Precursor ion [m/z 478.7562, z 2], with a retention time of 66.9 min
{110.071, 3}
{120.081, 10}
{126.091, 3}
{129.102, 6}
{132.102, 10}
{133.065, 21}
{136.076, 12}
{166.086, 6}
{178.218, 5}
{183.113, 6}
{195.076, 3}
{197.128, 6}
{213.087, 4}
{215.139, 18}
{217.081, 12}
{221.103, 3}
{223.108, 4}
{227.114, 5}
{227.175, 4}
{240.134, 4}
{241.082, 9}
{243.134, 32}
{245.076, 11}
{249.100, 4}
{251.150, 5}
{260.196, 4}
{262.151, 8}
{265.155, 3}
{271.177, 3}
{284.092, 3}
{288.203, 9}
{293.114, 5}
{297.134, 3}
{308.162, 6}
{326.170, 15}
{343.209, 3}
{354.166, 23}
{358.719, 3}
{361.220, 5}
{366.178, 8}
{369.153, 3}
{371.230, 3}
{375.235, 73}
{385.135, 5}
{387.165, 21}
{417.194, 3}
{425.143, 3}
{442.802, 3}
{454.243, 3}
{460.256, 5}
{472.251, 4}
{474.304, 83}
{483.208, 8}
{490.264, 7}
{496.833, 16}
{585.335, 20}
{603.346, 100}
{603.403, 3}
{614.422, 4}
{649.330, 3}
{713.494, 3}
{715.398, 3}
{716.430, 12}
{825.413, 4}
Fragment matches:
132.102,y1 +L
288.203,y2 +R
375.235,y3 +S
474.304,y4 +V
603.346,y5 +E
716.430,y6 +I
358.719,y6^2
241.082,b2 +[Gln->pyro-Glu]-QE
354.166,b3 +I
483.208,b4 +E
825.413,b7 +VSR
271.177,y2-NH3
585.335,y5-H2O
213.087,a2
326.170,a3
215.139,internal-EI-CO
243.134,internal-EI
343.209,internal-VSR
472.251,internal-EVSR
Putative peptide: [Gln->pyro-Glu]-QEIEVSRL (prob. 0.99)
PTMs: cyclisation to pyroglutamate on the N-terminus
Elemental formula: C41H69N11O15
Mass error: +0.4 ppm
Matched intensity: 62%
Observed mass: 955.498 Da
Residues the ladder does not order: Q1-E2

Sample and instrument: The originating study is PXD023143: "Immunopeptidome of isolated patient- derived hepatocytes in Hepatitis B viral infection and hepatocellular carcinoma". Species: Homo sapiens. Digestion: none; peptides measured without protease treatment. MS/MS on Orbitrap Fusion Lumos, fragmentation by HCD.